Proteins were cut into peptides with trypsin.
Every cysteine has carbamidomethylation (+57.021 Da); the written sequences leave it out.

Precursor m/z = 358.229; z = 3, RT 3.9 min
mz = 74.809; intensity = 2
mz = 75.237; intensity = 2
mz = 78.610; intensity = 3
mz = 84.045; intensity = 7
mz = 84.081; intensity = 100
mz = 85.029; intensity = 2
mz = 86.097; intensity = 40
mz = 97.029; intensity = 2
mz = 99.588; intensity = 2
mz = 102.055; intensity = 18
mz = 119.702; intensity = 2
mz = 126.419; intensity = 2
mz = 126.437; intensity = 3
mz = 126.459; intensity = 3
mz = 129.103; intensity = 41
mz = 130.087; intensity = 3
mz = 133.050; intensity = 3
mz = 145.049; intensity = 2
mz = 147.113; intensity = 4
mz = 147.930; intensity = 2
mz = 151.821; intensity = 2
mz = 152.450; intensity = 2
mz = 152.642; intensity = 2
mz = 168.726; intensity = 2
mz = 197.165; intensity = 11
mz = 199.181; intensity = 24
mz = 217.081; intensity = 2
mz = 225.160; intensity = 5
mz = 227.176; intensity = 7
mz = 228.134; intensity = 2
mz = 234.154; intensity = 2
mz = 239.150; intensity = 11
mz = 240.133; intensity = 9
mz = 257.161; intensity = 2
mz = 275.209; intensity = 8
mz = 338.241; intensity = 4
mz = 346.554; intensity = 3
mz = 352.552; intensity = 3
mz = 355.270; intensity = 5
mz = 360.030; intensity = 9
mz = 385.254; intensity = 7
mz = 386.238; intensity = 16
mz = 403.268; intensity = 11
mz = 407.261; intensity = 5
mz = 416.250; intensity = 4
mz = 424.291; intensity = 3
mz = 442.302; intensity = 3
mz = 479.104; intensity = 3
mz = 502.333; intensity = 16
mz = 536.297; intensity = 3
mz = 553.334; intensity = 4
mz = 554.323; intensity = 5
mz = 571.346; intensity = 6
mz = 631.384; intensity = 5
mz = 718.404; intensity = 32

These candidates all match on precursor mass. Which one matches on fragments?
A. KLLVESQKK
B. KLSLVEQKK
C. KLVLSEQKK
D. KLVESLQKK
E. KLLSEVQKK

E: KLLSEVQKK.

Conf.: 0.99
Peaks accounted for:
mz,ion
147.113,y1
275.209,y2
403.268,y3
502.333,y4
631.384,y5
718.404,y6
416.250,y7++
355.270,b3
442.302,b4
571.346,b5
129.103,y1-H2O
130.087,y1-NH3
385.254,y3-H2O
386.238,y3-NH3
225.160,b2-NH3
338.241,b3-NH3
424.291,b4-H2O
553.334,b5-H2O
554.323,b5-NH3
352.552,p-NH3+++
84.045,Imm-E-H2O
84.081,Imm-K-NH3
86.097,Imm-L/I
102.055,Imm-E